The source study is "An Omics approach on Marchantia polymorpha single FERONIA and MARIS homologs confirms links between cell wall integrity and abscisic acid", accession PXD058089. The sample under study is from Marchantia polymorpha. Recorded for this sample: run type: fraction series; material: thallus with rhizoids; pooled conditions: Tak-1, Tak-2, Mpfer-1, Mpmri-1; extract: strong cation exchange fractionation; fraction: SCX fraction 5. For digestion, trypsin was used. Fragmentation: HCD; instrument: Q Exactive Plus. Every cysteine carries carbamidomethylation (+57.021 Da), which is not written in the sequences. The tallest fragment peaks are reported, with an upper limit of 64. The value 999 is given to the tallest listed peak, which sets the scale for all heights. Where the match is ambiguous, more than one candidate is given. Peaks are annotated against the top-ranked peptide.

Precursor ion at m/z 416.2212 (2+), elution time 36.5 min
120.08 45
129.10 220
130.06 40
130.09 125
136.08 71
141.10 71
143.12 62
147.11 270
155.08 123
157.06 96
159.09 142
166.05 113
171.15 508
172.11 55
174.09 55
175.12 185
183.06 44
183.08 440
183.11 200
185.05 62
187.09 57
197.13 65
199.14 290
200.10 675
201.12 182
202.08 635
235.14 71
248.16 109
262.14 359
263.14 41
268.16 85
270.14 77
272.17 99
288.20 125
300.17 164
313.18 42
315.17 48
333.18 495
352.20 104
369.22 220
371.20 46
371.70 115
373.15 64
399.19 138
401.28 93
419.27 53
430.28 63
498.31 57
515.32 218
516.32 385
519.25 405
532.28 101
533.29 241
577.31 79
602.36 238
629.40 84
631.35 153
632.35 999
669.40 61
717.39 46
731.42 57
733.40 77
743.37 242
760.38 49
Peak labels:
| m/z | ion |
|---|---|
| 147.11 | y_1+ +K |
| 262.14 | y_2+ +D |
| 333.18 | y_3+ +A |
| 519.25 | y_4+ +W |
| 200.10 | b_2+ +AQ |
| 313.18 | b_3+ +L |
| 129.10 | y_1-H2O+ |
| 130.09 | y_1-NH3+ |
| 315.17 | y_3-H2O+ |
| 743.37 | y_6-NH3+ |
| 371.70 | y_6-H2O++ |
| 183.08 | b_2-NH3+ |
| 172.11 | a_2+ |
| 272.17 | int(LW-CO) |
| 300.17 | int(LW) |
| 371.20 | int(LWA) |
| 373.15 | int(WAD) |
| 159.09 | immonium W |
Likeliest peptide: AQLWADK
Confidence: 99%
Mods: none
Molecular formula: C38H58N10O11
Theoretical neutral mass: 830.4287 Da
Precursor mass error: -1.0 ppm
Intensity explained: 37%
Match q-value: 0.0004
Protein match: 40S ribosomal protein S23 (AXG93_1193s1070, A0A176WKW9)
Residues: 36-42
Observed mass: 830.428 Da
Residues whose order the peaks leave open: A1-Q2